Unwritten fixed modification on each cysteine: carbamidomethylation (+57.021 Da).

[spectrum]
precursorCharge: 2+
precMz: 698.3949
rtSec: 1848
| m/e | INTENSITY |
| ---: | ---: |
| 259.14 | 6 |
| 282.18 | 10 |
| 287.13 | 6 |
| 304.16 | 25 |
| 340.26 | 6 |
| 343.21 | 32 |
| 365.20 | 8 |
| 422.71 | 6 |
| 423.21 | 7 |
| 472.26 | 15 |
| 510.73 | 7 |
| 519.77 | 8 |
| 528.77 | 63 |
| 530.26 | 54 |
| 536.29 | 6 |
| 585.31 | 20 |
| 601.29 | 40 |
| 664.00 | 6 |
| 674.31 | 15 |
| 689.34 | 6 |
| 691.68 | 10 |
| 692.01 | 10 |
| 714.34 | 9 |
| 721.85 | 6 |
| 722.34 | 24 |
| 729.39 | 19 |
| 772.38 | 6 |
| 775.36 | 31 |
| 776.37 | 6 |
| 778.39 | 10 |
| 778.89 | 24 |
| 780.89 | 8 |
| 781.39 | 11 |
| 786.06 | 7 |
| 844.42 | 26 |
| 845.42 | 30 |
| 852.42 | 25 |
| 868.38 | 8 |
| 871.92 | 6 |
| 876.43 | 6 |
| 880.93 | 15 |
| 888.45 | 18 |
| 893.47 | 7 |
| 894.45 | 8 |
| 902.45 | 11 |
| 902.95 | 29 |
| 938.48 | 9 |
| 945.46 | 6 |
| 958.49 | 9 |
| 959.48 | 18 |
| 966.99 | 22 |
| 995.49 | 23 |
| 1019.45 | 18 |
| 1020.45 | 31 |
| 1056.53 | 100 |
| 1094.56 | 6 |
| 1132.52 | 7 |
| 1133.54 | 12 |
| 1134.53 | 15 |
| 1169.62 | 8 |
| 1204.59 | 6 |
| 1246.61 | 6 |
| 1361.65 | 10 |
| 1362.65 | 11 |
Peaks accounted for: 1056.53: y10, 528.77: y10++, 343.21: y3, 775.36: y7, 585.31: y11++, 888.45: y8, 959.48: y9, 674.31: y6, 282.18: internal LPA, 519.77: y10-H2O++, 1169.62: y11, 340.26: b3
What it could be: {"LLLPALTSEDPAR": "near certain, 99%"}
Elemental formula: C62H106N16O20; Precursor error: -1.2 ppm; Intensity explained: 32%; Backbone bonds with an ion: 7 of 12; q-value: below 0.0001; Observed mass: 1394.775 Da; Stretches of unproven order: S8-D10, P11-R13

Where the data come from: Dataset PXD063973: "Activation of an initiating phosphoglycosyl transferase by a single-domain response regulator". Sampled organism(s): Myxococcus xanthus DK 1622. The sample: strain: DK1622 background; material: cells. The protease used was trypsin. Precursors were fragmented using HCD; instrument: Orbitrap Exploris 480.